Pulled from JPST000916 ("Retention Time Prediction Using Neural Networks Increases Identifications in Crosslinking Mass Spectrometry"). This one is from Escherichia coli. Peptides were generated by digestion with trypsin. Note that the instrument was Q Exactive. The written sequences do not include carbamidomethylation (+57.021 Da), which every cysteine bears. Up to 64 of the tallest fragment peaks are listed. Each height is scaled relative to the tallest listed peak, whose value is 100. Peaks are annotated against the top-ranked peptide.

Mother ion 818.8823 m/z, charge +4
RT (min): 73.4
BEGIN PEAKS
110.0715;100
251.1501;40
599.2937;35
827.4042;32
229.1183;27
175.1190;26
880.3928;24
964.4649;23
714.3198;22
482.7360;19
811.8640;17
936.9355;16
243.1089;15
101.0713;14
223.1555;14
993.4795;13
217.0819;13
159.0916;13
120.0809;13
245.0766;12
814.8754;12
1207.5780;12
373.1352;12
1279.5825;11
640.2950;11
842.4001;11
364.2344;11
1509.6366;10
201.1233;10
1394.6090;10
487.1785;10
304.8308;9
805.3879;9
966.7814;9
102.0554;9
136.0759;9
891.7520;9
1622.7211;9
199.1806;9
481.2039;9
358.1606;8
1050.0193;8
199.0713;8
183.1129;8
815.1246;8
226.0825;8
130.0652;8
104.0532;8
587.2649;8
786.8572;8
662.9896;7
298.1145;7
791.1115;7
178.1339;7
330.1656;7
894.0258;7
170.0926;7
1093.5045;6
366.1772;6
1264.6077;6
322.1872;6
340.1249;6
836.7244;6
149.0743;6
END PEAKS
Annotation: 101.0713 (imm(Q)), 102.0554 (imm(E)), 104.0532 (imm(M)), 110.0715 (imm(H)), 120.0809 (imm(F)), 136.0759 (imm(Y)), 159.0916 (imm(W)), 175.1190 (y1), 201.1233 (a2), 217.0819 (int DE-CO), 223.1555 (int LH-CO), 229.1183 (b2), 243.1089 (int QN), 245.0766 (int DE), 251.1501 (int LH), 322.1872 (y2), 330.1656 (a3), 358.1606 (b3), 364.2344 (int LLH), 366.1772 (int HLD), 373.1352 (int DEQ), 481.2039 (int HLDD), 482.7360 (y7++), 487.1785 (int DEQN), 587.2649 (y13+++), 599.2937 (y4), 640.2950 (y9++), 714.3198 (y5), 805.3879 (y20+++), 811.8640 (y12++), 827.4042 (y6), 880.3928 (y13++), 891.7520 (y22+++), 936.9355 (y14++), 964.4649 (y7), 993.4795 (y15++), 1050.0193 (y16++), 1093.5045 (y8), 1207.5780 (y20++), 1279.5825 (y9), 1394.6090 (y10), 1509.6366 (y11), 1622.7211 (y12)
Top candidate: IDEQNMQGGNSLLLHLDDWEHLDNYFR (secure, 99%)
Modified residues: none | Elemental formula: C143H210N40O47S | Calculated monoisotopic mass: 3271.4993 Da | Intensity explained: 81% | Precursor neutral mass: 3271.500 Da